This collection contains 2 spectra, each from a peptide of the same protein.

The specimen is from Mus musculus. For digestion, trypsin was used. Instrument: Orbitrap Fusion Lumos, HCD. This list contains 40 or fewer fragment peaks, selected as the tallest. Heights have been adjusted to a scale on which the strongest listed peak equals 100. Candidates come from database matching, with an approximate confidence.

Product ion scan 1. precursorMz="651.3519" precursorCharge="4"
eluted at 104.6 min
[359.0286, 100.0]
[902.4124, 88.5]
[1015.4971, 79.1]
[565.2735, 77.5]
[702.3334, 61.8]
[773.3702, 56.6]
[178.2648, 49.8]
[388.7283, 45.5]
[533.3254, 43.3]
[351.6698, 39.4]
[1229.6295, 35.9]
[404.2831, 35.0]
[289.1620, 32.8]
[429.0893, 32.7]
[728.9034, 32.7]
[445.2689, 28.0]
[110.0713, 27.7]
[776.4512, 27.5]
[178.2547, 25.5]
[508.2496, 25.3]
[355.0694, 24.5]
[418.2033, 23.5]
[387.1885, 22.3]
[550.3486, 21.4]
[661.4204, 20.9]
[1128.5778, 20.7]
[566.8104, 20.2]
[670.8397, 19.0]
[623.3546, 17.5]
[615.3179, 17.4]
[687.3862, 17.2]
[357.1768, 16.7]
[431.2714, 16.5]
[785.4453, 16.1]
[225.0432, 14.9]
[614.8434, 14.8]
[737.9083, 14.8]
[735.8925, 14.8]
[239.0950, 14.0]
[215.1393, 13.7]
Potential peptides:
#1 VEK[TMTpro]DLNELQTLIEAHFENR [near certain, 99%]
Assigned peaks: Imm-H 110.07, internal TL 215.14, y2 289.16, y5++ 351.67, internal LNE 357.18, y6++ 387.19, b4++ 388.73, y3 418.20, b5++ 445.27, y8++ 508.25, y4 565.27, b7++ 566.81, b8-NH3++ 614.84, y10++ 615.32, b8++ 623.35, b3 661.42, y11-NH3++ 670.84, b9++ 687.39, y5 702.33, b10-H2O++ 728.90, y12++ 735.89, b10++ 737.91, y6 773.37, b4 776.45, b11-H2O++ 785.45, y7 902.41, y8 1015.50, y9 1128.58, y10 1229.63

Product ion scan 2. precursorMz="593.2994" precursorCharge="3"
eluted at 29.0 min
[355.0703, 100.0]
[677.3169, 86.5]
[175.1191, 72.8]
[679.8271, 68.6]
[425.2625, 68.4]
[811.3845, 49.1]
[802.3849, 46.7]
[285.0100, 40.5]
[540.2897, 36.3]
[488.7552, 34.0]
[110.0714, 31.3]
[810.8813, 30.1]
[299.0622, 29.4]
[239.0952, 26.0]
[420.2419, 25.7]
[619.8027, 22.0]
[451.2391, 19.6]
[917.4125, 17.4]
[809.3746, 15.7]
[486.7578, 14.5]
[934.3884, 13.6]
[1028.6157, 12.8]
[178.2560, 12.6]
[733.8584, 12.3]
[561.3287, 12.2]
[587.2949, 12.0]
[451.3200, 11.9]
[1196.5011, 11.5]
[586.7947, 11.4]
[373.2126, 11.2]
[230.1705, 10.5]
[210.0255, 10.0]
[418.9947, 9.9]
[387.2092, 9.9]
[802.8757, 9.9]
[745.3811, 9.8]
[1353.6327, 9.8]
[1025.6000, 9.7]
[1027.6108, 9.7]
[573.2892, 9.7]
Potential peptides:
#1 [TMTpro]-DGERVDFDDIHR [near certain, 99%]
Assigned peaks: Imm-H 110.07, y1 175.12, b1 420.24, y3 425.26, b6++ 488.76, y4 540.29, y9++ 586.79, parent-H2O+++ 587.29, b8++ 619.80, b9++ 677.32, y11++ 679.83, b10++ 733.86, b4-NH3 745.38, y6 802.38, y7 917.41, b9 1353.63

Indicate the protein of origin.
Troponin T, cardiac muscle (Tnnt2, P50752).

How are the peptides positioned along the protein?
DGERVDFDDIHR (94-105), VEKDLNELQTLIEAHFENR (108-126).

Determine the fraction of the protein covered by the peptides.
Residues covered: 31; residues in the protein: 301; coverage: 10%.